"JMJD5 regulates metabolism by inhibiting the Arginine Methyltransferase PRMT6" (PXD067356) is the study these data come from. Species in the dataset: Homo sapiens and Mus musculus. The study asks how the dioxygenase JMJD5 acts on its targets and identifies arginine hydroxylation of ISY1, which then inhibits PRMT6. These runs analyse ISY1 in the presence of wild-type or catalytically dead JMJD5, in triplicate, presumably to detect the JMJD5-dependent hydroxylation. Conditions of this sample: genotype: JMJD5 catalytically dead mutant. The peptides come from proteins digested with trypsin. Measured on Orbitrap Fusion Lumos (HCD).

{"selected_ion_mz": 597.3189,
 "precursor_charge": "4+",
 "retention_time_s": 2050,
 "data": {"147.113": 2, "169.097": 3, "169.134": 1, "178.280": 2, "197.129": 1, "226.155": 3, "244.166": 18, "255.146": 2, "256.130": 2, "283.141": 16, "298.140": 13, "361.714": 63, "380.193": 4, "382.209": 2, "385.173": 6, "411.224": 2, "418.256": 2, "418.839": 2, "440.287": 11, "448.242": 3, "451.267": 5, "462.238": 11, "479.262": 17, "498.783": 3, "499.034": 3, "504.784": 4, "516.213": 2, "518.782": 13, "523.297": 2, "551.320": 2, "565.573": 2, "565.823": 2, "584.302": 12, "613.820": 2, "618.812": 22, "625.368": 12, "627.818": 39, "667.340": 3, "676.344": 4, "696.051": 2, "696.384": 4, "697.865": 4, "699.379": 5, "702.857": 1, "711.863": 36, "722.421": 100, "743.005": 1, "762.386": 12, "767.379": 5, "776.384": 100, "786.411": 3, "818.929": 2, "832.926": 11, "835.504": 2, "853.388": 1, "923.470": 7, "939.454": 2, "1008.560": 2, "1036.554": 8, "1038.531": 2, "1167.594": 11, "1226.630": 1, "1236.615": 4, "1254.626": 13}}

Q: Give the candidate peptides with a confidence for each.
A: VSRNLESHLMSPAEIPGQPVPK (99%)

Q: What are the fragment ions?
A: 722.421 -> y7+ | 776.384 -> b14++ | 361.714 -> y7++ | 627.818 -> b11++ | 711.863 -> b13++ | 618.812 -> b11-H2O++ | 244.166 -> y2+ | 479.262 -> int. PGQPV | 283.141 -> int. PGQ | 298.140 -> int. PAE | 518.782 -> b9++ | 1254.626 -> b11+ | 584.302 -> b10++ | 625.368 -> y6+ | 462.238 -> b8++ | 440.287 -> y4+ | 1167.594 -> b10+ | 832.926 -> b15++ | 1036.554 -> b9+ | 923.470 -> b8+ | 385.173 -> int. SPAE | 699.379 -> b6+ | 767.379 -> b14-H2O++ | 1236.615 -> b11-H2O+ | 380.193 -> int. PGQP | 676.344 -> b12++ | 667.340 -> b12-H2O++ | 786.411 -> b7+ | 226.155 -> y2-H2O+ | 169.097 -> b2-H2O+ | 835.504 -> y8+ | 411.224 -> int. PAEI | 551.320 -> y5-NH3+ | 256.130 -> int. SPA | 147.113 -> y1+ | 418.256 -> y8++ | 1008.560 -> a9+ | 382.209 -> int. GQPV | 169.134 -> int. PV-CO | 197.129 -> int. PV | 702.857 -> b13-H2O++ | 1226.630 -> a11+

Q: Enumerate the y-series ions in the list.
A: y1, y2, y4, y6, y7 and y8.